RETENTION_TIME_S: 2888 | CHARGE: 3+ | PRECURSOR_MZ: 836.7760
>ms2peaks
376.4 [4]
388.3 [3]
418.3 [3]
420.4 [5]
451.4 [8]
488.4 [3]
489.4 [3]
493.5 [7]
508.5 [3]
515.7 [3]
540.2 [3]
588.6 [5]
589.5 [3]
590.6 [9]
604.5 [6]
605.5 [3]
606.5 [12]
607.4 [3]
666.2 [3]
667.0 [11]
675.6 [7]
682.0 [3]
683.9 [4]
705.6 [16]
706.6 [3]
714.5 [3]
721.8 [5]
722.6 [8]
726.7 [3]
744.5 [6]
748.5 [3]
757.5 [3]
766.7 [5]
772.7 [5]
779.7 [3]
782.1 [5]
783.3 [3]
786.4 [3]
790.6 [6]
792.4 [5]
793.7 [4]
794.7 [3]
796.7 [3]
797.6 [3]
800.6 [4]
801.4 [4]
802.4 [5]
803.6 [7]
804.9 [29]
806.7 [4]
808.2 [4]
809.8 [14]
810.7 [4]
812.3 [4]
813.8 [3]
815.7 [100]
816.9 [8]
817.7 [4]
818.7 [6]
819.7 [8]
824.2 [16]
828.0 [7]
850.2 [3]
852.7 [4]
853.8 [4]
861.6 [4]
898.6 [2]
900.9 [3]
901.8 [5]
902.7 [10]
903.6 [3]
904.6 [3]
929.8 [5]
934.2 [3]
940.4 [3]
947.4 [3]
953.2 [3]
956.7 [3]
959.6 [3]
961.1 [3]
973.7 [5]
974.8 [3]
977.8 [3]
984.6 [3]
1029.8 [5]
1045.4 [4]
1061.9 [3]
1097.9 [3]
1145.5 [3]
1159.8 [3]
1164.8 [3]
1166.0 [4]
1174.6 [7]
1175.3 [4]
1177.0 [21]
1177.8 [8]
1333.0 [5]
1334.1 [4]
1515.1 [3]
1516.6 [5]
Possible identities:
1) (tmtpro)-DLATPVM(ox)QPC(cam)TALDSHK(tmtpro): 99%
Calculated mass: 2507.3009 Da | Bond coverage: 8 of 16 | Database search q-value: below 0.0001 | Measured neutral mass: 2507.306 Da
Explained peaks: 1177.0 b8+; 705.6 b4+; 667.0 y9++; 902.7 y13++; 1177.8 b8+ isotope; 675.6 y3+; 604.5 b3+; 790.6 y4+; 1333.0 y9+; 901.8 b6+; 420.4 b1+; 588.6 y2+; 1334.1 y9+ isotope; 605.5 b3+ isotope; 706.6 b4+ isotope

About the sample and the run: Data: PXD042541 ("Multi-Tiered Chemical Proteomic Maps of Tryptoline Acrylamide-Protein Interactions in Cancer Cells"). Origin (species): Homo sapiens. Recorded for this sample: strain: Ramos; material: cells. For digestion, trypsin was used. Fragmentation used: CID. Fragment masses are of low resolution, good to about 0.5 m/z.